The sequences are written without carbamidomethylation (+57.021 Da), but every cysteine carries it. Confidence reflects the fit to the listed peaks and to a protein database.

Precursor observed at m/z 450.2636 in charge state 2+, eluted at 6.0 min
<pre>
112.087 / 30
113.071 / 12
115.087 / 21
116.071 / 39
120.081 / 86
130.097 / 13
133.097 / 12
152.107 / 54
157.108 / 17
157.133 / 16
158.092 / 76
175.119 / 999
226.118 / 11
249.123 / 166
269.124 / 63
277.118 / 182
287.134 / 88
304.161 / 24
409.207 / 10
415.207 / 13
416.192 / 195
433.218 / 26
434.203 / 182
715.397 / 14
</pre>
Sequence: ALKEGVSK(+68.03) 0.35; none of these 0.65
Neutral mass: 898.513 Da
Ions assigned:
a2: 157.13
y6: 715.40

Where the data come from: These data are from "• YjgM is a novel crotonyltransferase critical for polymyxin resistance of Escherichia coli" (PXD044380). The sample originates from Escherichia coli. Cleavage enzyme: trypsin. The instrument was Q Exactive, and the fragmentation method was HCD.